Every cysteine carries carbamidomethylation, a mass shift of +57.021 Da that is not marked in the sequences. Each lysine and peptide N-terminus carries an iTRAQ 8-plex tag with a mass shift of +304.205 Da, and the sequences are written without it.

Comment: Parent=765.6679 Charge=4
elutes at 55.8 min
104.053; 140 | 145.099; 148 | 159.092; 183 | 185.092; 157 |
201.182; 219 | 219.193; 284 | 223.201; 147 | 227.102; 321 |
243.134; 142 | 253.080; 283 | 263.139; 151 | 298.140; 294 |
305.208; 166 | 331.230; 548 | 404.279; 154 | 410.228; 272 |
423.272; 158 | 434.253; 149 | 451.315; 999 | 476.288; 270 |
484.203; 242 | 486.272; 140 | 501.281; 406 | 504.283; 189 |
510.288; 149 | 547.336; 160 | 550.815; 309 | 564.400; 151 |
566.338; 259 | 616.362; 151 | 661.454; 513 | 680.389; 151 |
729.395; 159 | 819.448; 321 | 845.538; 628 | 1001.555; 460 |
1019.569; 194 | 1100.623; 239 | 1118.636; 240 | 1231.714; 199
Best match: ELSNALSVILEEPEAADEPSPLK [0.99]
Modified residues: only the fixed ones
Precursor mass error: -3.6 ppm
Explained intensity: 62%
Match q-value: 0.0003
Protein: Endothelin-converting enzyme 1 (C7M84_021305, A0A3R7LPK0)
Neutral mass: 3058.642 Da
Residues whose order the peaks leave open: S3-A5, L6-S7, L10-E12, P13-E18, P19-S20
Fragment matches:
185.092: internal PS
227.102: internal EP
243.134: internal LE
298.140: internal PEA
331.230: y3(2+)
423.272: y5(2+)
434.253: b1
451.315: y1
484.203: internal PEAAD
547.336: b2
564.400: y2
616.362: b3-H2O
661.454: y3
729.395: y11(2+)
819.448: b5
845.538: y5
1001.555: b7-H2O
1019.569: b7
1100.623: b8-H2O
1118.636: b8
1231.714: b9

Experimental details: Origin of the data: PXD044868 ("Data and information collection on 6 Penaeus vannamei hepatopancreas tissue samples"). Biological source: Penaeus vannamei. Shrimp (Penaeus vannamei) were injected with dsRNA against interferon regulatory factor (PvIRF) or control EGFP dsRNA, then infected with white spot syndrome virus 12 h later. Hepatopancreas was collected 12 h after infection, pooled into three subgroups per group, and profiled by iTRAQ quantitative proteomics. Sample conditions: material: hepatopancreas; treatment: white spot syndrome virus infection; time: 12 h post infection. Digestion enzyme: trypsin. Instrument: Q Exactive HF.